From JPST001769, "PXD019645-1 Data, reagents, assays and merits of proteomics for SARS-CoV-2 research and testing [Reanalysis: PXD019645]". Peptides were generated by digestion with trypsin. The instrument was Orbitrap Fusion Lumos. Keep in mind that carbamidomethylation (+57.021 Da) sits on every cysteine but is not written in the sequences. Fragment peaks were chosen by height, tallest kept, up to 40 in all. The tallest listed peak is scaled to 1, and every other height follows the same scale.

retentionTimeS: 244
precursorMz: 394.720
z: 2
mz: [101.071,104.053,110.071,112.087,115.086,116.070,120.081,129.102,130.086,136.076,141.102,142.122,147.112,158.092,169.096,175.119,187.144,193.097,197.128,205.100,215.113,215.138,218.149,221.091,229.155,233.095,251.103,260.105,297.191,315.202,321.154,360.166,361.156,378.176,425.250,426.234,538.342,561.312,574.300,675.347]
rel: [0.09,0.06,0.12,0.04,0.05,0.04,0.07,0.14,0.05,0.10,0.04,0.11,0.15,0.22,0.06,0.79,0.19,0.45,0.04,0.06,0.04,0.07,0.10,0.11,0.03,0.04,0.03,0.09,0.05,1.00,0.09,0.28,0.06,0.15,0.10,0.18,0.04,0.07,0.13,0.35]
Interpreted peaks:
101.071	Imm-Q
104.053	Imm-M
129.102	y1-H2O
130.086	y1-NH3
147.112	y1
187.144	a2
197.128	b2-H2O
215.138	b2
218.149	y2
297.191	y3-H2O
315.202	y3
361.156	int TMQ
425.250	y4-H2O
426.234	y4-NH3
574.300	y5
675.347	y6
Call: ITMQPAK [0.99]
PTMs: none; Backbone bonds with an ion: 5 of 6; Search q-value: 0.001; Precursor neutral mass: 787.425 Da; Order taken from the database: M3-Q4